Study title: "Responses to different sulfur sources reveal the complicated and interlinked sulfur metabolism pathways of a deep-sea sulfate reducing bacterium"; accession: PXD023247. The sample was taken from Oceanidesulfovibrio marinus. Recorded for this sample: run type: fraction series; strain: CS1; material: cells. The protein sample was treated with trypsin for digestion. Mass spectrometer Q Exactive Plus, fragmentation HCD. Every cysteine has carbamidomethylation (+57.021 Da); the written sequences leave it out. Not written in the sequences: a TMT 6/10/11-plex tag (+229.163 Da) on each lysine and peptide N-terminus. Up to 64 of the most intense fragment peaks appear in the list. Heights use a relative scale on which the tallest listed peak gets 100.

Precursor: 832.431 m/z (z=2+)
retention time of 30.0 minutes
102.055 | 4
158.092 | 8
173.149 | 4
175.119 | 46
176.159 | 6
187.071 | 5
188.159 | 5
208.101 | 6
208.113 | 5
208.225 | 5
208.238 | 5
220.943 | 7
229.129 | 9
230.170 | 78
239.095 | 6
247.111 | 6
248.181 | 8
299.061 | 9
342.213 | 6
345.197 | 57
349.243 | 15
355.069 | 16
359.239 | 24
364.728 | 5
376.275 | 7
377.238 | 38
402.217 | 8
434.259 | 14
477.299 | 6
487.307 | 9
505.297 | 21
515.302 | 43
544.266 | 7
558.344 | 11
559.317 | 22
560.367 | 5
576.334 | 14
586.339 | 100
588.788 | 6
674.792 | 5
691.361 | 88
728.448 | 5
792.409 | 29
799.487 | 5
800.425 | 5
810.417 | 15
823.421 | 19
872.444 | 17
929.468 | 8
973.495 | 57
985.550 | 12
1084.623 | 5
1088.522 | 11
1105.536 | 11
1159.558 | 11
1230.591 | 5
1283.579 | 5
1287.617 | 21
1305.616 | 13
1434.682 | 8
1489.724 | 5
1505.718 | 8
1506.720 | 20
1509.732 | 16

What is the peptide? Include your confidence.
1. FGAADTPSEAELAR [99%]

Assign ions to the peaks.
175.119 y1, 359.239 y3, 559.317 y5, 872.444 y8, 973.495 y9, 1088.522 y10, 1159.558 y11, 1230.591 y12, 1287.617 y13, 377.238 b1, 434.259 b2, 505.297 b3, 576.334 b4, 691.361 b5, 792.409 b6, 1105.536 b9, 1305.616 b11, 1489.724 b13, 158.092 y1-NH3, 229.129 y2-NH3, 342.213 y3-NH3, 349.243 a1, 477.299 a3, 823.421 prec-H2O(2+), 187.071 int AD, 102.055 immonium E, 230.170 tag ion

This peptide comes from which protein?
ABC transporter ATP-binding protein (E8L03_08355, A0ABX6NEA7), residues 234 to 247; the same sequence is also encoded elsewhere (other genes: 1).